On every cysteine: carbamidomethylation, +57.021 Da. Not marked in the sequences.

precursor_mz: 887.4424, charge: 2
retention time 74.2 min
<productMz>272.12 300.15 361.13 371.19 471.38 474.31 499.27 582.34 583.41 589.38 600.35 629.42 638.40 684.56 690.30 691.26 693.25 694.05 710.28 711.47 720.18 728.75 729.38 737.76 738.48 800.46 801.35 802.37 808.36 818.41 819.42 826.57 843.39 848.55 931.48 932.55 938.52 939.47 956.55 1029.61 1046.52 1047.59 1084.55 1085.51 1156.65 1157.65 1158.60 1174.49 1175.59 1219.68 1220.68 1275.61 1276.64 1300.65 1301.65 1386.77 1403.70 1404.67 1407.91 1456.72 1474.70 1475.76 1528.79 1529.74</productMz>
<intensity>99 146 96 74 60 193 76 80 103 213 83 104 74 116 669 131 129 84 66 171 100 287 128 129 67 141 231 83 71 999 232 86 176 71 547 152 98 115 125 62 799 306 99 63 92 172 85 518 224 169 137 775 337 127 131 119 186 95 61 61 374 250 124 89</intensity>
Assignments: 361.13 (y(3)+), 474.31 (y(4)+), 589.38 (y(5)+), 690.30 (y(6)+), 818.41 (y(7)+), 931.48 (y(8)+), 1046.52 (y(9)+), 1174.49 (y(10)+), 1275.61 (y(11)+), 638.40 (y(11)++), 1403.70 (y(12)+), 1474.70 (y(13)+), 737.76 (y(13)++), 300.15 (b(2)+), 371.19 (b(3)+), 499.27 (b(4)+), 600.35 (b(5)+), 843.39 (b(7)+), 956.55 (b(8)+), 1084.55 (b(9)+), 1300.65 (b(11)+), 1528.79 (b(13)+), 801.35 (y(7)-NH3+), 1029.61 (y(9)-NH3+), 1156.65 (y(10)-H2O+), 629.42 (y(11)-H2O++), 1456.72 (y(13)-H2O+), 582.34 (b(5)-H2O+), 583.41 (b(5)-NH3+), 710.28 (b(6)-H2O+), 711.47 (b(6)-NH3+), 938.52 (b(8)-H2O+), 939.47 (b(8)-NH3+), 272.12 (a(2)+), 471.38 (a(4)+), 691.26 (y(6)+ isotope), 802.37 (y(7)-NH3+ isotope), 819.42 (y(7)+ isotope), 932.55 (y(8)+ isotope), 1047.59 (y(9)+ isotope), 1085.51 (b(9)+ isotope), 1175.59 (y(10)+ isotope), 1276.64 (y(11)+ isotope), 1404.67 (y(12)+ isotope), 1475.76 (y(13)+ isotope), 1529.74 (b(13)+ isotope)
Peptide candidates: {"WLAQTQDIQTDLDAR": "near certain, 99%"}
Modified residues: none | Precursor error: +0.5 ppm | Protein: DUF31 domain-containing protein (mhp244, Q601F8) | Observed mass: 1772.870 Da

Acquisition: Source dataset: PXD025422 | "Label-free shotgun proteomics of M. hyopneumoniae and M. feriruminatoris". Species listed for the study: Mesomycoplasma hyopneumoniae 232 and Mycoplasma feriruminatoris. Sample conditions: strain: 232; material: cells; medium: Hayflick medium without glucose with 0.5% sodium pyruvate; time: 48 h growth. Digestion: trypsin. Acquisition details: instrument LTQ Orbitrap Velos, fragmentation CID. MS2 resolution: low (0.5 m/z tolerance).